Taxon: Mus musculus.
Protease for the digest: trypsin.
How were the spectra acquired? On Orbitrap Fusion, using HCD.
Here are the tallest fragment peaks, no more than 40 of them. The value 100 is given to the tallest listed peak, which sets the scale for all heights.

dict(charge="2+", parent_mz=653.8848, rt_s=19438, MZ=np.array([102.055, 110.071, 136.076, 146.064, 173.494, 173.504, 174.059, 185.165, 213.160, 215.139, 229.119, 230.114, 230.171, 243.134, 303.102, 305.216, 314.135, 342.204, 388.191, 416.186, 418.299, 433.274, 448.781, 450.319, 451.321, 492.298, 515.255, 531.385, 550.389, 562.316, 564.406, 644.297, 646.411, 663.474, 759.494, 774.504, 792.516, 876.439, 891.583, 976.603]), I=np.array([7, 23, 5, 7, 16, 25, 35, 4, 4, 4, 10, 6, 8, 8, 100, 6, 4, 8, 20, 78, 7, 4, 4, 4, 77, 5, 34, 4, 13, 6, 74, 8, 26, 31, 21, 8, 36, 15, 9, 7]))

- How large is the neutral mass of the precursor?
  1305.755 Da, where the mass equals 2 times (m/z − 1.00728).

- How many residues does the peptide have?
  The peptide is 8 residues long.

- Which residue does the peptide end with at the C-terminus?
  Lysine [K].

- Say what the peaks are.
  451.32 is y1 +K[+304.2071]; 564.41 is y2 +L; 663.47 is y3 +V; 792.52 is y4 +E; 891.58 is y5 +V; 174.06 is b1 +[+42.0106]-M; 303.10 is b2 +E; 416.19 is b3 +L; 515.26 is b4 +V; 644.30 is b5 +E; 774.50 is y4-H2O; 146.06 is a1; 388.19 is a3; 185.17 is internal-LV-CO; 213.16 is internal-LV; 215.14 is internal-EL-CO; 229.12 is internal-VE; 243.13 is internal-EL; 342.20 is internal-ELV; 102.06 is E immonium; 305.22 is whole tag

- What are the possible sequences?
  [+42.0106]-MELVEVLK[+304.2071]
Est. probability: 99%

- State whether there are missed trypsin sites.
  None present.

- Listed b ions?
  b1, b2, b3, b4 and b5.